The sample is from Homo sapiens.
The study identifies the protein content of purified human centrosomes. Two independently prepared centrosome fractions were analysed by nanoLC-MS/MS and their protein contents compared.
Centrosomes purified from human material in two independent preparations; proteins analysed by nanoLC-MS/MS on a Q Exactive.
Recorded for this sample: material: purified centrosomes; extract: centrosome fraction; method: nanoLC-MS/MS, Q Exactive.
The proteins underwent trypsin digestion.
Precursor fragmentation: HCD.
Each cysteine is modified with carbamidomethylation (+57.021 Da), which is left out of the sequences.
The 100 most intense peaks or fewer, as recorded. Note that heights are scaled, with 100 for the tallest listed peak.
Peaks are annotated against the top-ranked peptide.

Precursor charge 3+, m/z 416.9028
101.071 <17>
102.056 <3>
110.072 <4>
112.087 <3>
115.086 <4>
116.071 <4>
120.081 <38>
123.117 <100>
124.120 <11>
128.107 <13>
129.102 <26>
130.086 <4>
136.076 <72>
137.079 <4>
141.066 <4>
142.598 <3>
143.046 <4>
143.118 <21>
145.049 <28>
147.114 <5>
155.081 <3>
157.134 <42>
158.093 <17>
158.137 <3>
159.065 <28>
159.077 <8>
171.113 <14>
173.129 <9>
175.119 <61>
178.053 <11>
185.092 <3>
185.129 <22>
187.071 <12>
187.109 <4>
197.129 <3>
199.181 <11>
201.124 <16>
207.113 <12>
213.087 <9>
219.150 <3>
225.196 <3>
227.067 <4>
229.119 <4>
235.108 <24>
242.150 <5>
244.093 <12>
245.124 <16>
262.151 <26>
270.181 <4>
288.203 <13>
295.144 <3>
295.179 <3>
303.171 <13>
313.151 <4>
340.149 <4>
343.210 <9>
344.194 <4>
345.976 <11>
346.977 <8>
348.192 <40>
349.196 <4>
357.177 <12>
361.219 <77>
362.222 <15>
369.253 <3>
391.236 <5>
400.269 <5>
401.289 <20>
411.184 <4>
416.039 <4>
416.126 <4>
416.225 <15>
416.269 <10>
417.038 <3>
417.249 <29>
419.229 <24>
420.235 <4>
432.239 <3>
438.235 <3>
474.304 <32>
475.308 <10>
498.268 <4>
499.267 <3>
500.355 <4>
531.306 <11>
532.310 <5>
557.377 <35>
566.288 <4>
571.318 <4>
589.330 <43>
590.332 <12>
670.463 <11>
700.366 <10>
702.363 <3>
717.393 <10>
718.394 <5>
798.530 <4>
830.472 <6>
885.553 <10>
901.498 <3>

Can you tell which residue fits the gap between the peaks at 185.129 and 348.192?
For a gap of 163.063, the match is tyrosine (Y), with residue mass 163.063.

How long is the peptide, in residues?
11 residues.

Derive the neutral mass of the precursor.
From (m/z − 1.00728) × 3 we get 1247.687 Da.

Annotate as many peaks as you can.
175.119 y_1
262.151 y_2
361.219 y_3
474.304 y_4
589.330 y_5
717.393 y_6
830.472 y_7
185.129 b_2
348.192 b_3
419.229 b_4
158.093 y_1-NH3
245.124 y_2-NH3
343.210 y_3-H2O
344.194 y_3-NH3
571.318 y_5-H2O
700.366 y_6-NH3
157.134 a_2
391.236 a_4
187.109 internal VS
201.124 internal DI-CO
207.113 internal YA-CO
229.119 internal DI
235.108 internal YA
242.150 internal LQ
244.093 internal QD
357.177 internal LQD
101.071 Q immonium
112.087 R-NH3 immonium
136.076 Y immonium
137.079 Y immonium 13C
158.137 a_2 13C
349.196 b_3 13C
362.222 y_3 13C
420.235 b_4 13C
475.308 y_4 13C
590.332 y_5 13C
718.394 y_6 13C

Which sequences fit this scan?
ALYALQDIVSR, probability 99%

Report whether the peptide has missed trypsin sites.
Zero missed sites.

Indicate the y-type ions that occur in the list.
y1, y2, y3, y4, y5, y6 and y7.